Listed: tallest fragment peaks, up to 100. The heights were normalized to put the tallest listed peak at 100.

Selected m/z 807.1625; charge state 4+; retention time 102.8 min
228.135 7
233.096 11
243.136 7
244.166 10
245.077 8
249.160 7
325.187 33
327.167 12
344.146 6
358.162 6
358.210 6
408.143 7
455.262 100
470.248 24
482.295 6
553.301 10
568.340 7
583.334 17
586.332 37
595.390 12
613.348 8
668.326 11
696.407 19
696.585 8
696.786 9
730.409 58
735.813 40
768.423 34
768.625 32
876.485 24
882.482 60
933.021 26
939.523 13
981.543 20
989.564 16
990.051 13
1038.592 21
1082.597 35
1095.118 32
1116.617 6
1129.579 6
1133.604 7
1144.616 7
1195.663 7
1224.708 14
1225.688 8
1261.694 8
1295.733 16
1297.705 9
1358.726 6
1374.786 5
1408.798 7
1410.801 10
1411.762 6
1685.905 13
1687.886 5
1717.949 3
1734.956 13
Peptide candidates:
1. FAIDEYSDMVAVAKPMVYITVGELIGTHR (strong)
Modifications: none
Elemental formula: C146H229N35O43S2
Monoisotopic mass: 3224.6250 Da
Matched intensity: 22%
Backbone bonds with an ion: 9 of 28
Stretches of unproven order: F1-K14, P15-V17, G22-E23, G26-R29
Peak annotations:
470.248: y4
583.334: y5
696.407: y6
882.482: y8
981.543: y9
1082.597: y10
1195.663: y11
1358.726: y12
1685.905: y15
358.162: int. IDE
408.143: int. DEY

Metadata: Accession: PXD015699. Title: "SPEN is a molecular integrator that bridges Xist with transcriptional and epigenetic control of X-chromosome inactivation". The biological source of the sample is Mus musculus. The sample: material: nuclear extract; extract: GFP-trap immunoprecipitate. The protease here was trypsin. Fragmentation by HCD; spectra measured on Q Exactive HF-X.